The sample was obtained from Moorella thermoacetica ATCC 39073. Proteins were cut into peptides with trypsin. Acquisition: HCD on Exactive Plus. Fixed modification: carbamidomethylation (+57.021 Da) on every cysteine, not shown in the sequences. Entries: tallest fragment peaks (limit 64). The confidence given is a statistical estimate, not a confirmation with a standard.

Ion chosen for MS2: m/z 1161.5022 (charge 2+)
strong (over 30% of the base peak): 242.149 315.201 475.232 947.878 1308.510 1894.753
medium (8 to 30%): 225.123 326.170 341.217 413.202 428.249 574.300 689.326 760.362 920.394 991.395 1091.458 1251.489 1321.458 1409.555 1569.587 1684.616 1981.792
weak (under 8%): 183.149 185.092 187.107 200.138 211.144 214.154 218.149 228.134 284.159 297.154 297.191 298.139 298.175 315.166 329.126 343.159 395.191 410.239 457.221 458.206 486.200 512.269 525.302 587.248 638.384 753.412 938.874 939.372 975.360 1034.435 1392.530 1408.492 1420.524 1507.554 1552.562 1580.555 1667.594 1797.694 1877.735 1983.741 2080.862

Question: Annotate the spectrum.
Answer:
183.149  int PL-CO
185.092  int SP
187.107  int VS
200.138  y2-H2O
211.144  int PL
214.154  a2
218.149  y2
225.123  b2-NH3
228.134  int QV
242.149  b2
284.159  int VSP
297.154  int QVS-H2O
297.191  y3-H2O
298.175  y3-NH3
315.166  int QVS
315.201  y3
326.170  int PLD
329.126  int CPA
341.217  b3
410.239  b4-H2O
413.202  int SPLD
428.249  b4
457.221  y4-H2O
458.206  y4-NH3
475.232  y4
486.200  int PLDC
525.302  b5
574.300  y5
587.248  int PLDCT
638.384  b6
689.326  y6
753.412  b7
760.362  y7
920.394  y8
938.874  y17-H2O²⁺
939.372  y17-NH3²⁺
947.878  y17²⁺
991.395  y18²⁺
1034.435  y9
1091.458  y10
1251.489  y11
1308.510  y12
1392.530  y13-NH3
1409.555  y13
1552.562  y14-NH3
1569.587  y14
1667.594  y15-NH3
1684.616  y15
1797.694  y16
1877.735  y17-NH3
1894.753  y17
1981.792  y18
2080.862  y19

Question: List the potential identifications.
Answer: IQVSPLDCTGCGNCADVCPAK
Est. probability: 99%

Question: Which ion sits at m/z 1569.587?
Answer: The peak at m/z 1569.587 is y14: the last 14 residues (CTGCGNCADVCPAK), charge 1+.

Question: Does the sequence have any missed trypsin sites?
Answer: No site was missed.